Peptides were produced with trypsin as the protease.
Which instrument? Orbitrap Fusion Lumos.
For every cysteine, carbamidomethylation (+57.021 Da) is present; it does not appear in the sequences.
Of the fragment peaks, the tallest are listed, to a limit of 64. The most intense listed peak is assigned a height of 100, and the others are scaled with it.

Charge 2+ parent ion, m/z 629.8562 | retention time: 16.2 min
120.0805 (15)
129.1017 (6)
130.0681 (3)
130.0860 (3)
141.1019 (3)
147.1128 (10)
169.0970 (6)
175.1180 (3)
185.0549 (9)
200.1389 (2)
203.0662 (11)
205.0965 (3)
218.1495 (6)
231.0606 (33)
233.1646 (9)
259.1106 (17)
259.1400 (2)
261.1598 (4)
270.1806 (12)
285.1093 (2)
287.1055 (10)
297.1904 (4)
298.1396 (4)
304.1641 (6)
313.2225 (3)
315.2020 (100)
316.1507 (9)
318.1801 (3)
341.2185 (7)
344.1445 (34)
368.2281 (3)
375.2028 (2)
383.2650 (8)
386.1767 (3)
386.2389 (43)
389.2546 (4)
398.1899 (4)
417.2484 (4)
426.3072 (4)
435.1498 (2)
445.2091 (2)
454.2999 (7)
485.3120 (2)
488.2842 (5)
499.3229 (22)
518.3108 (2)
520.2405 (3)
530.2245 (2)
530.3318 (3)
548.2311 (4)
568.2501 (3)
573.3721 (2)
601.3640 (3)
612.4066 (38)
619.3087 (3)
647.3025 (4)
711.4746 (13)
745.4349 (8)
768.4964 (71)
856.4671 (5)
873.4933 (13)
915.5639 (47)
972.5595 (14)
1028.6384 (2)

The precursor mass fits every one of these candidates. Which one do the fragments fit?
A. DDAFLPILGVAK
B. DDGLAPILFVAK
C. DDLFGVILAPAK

Option: C; peptide: DDLFGVILAPAK.

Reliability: 99%
Assigned peaks:
| m/z | ion |
|---|---|
| 315.2020 | y3+ |
| 768.4964 | y8+ |
| 915.5639 | y9+ |
| 386.2389 | y4+ |
| 612.4066 | y6+ |
| 344.1445 | b3+ |
| 231.0606 | b2+ |
| 499.3229 | y5+ |
| 120.0805 | imm. F |
| 711.4746 | y7+ |
| 270.1806 | int. GVI |
| 203.0662 | a2+ |
| 147.1128 | y1+ |
| 316.1507 | a3+ |
| 233.1646 | int. LF-CO |
| 383.2650 | int. GVIL |
| 304.1641 | int. FGV |
| 129.1017 | y1-H2O+ |
| 169.0970 | int. AP |
| 218.1495 | y2+ |
| 417.2484 | int. LFGV |
| 297.1904 | y3-H2O+ |
| 647.3025 | b6+ |
| 548.2311 | b5+ |
| 261.1598 | int. LF |
| 318.1801 | int. LFG |
| 205.0965 | int. FG |
| 141.1019 | int. AP-CO |
| 130.0860 | y1-NH3+ |
| 619.3087 | a6+ |
| 368.2281 | y4-H2O+ |
| 520.2405 | a5+ |
| 200.1389 | y2-H2O+ |
| 1028.6384 | y10+ |
| 530.2245 | b5-H2O+ |